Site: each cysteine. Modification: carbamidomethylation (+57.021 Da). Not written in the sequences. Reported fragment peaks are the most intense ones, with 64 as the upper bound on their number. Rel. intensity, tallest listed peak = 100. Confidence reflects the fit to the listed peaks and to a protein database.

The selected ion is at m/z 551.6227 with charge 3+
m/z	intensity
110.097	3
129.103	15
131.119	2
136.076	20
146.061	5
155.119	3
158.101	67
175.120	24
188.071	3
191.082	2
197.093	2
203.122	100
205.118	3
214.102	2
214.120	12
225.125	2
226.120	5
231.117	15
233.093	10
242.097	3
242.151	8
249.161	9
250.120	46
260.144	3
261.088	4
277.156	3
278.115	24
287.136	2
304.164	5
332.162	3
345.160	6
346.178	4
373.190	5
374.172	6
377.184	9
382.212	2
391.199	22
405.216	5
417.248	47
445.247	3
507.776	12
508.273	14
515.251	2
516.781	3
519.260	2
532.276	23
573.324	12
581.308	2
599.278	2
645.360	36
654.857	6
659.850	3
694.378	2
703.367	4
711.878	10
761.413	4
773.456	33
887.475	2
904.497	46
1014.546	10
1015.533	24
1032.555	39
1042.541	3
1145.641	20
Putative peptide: MVNYIQMKLDLER - 99%
Chemical formula: C72H121N19O21S2 | Precursor mass error: +2.2 ppm | Observed mass: 1651.846 Da | Order not shown by the fragments: none
Peak assignments:
immonium Y	136.076
y_1	175.120
a_2	203.122
internal VN	214.120
b_2	231.117
internal IQ	242.151
internal YI-28	249.161
internal NY-28	250.120
internal MK	260.144
internal YI	277.156
internal NY	278.115
y_2-17	287.136
y_2	304.164
b_3	345.160
internal IQM	373.190
internal VNY	377.184
internal NYI	391.199
internal YIQ	405.216
y_3	417.248
y_8-18^2	507.776
y_8-17^2	508.273
y_4-17	515.251
y_8^2	516.781
internal NYIQ	519.260
y_4	532.276
y_9^2	573.324
y_5	645.360
y_10^2	654.857
y_11-17^2	703.367
y_11^2	711.878
y_12^2	761.413
y_6	773.456
y_7-17	887.475
y_7	904.497
y_8-18	1014.546
y_8-17	1015.533
y_8	1032.555
y_9	1145.641

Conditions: Species: Homo sapiens. The proteins were cleaved with trypsin. Fragment ions were generated by HCD.